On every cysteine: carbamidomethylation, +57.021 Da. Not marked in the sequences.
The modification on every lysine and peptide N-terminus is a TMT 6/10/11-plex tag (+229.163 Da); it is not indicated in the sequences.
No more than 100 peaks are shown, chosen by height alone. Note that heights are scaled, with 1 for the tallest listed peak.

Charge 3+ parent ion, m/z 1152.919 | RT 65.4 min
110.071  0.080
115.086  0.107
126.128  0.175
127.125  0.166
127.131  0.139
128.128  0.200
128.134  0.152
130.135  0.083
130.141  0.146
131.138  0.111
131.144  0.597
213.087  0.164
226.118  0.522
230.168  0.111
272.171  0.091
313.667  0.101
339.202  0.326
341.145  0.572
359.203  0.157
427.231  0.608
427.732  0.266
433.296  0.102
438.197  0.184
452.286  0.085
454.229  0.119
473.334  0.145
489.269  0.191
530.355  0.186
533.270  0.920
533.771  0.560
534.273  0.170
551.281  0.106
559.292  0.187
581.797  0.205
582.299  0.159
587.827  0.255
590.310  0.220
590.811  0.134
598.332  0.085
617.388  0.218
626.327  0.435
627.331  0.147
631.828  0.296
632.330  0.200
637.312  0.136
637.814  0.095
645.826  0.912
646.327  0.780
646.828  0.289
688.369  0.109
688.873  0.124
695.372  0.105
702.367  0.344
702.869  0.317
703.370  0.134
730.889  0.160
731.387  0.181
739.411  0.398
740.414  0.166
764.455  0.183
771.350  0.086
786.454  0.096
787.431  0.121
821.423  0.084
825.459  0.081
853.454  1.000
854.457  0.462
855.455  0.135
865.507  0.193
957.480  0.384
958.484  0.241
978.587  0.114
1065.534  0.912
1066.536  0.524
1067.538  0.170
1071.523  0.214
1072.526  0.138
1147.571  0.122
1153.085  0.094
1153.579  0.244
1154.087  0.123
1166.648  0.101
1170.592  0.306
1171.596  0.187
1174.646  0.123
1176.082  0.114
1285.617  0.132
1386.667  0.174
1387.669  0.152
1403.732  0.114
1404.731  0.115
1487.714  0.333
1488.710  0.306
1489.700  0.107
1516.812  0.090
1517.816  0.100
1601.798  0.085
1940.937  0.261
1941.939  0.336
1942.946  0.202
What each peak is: b5 = 853.454, b7(2+) = 533.270, b9(2+) = 645.826, b7 = 1065.534, b9(2+) isotope = 646.327, b5(2+) = 427.231, reporter = 131.144, internal DPQ = 341.145, b7(2+) isotope = 533.771, b7 isotope = 1066.536, internal PQ = 226.118, b5 isotope = 854.457, b3 = 626.327, b4 = 739.411, y8 = 957.480, b10(2+) = 702.367, y17 isotope = 1941.939, y13 = 1487.714, internal PQL = 339.202, b10(2+) isotope = 702.869, y10 = 1170.592, y13 isotope = 1488.710, b9(2+) 2nd isotope = 646.828, b5(2+) isotope = 427.732, y17 = 1940.937, y8 isotope = 958.484, y9 = 1071.523, b8(2+) = 581.797, y17 2nd isotope = 1942.946, reporter = 128.128, b2 = 489.269, y10 isotope = 1171.596, internal PDPQ = 438.197, y6 = 731.387, reporter = 126.128, y12 = 1386.667, b7(2+) 2nd isotope = 534.273, b7 2nd isotope = 1067.538, reporter = 127.125, b4 isotope = 740.414, internal PD = 213.087, b8(2+) isotope = 582.299, y3 = 359.203, y12 isotope = 1387.669, reporter = 128.134, b3 isotope = 627.331, reporter = 130.141, reporter = 127.131, y9 isotope = 1072.526, b9-NH3(2+) = 637.312, b5 2nd isotope = 855.455, b10(2+) 2nd isotope = 703.370, y11 = 1285.617, internal DPQL = 454.229, b10 isotope = 1404.731, b10 = 1403.732, cleaved tag = 230.168, reporter = 131.138, internal PDPQL = 551.281, b3(2+) = 313.667, b11 isotope = 1517.816, b9-NH3(2+) isotope = 637.814, y2 = 272.171, b11 = 1516.812, a3 = 598.332, internal PQLI = 452.286, reporter = 130.135, a5 = 825.459, imm. H = 110.071
Likeliest peptide: MQHLNPDPQLIPDQITTDVNPECLVSPR 99%
Modified residues: only the fixed ones
Molecular formula: C146[13C]4H243N40[15N]O48S2
Calculated monoisotopic mass: 3455.7380 Da
Matched intensity: 81%
Bonds covered: 18 of 27
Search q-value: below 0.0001
Source protein: Fermitin family homolog 2 (Fermt2, Q8CIB5)
Observed mass: 3455.735 Da

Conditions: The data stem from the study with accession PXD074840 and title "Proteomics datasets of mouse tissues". This sample is of Mus musculus origin. Protease: trypsin. Acquisition: HCD on Orbitrap Exploris 240.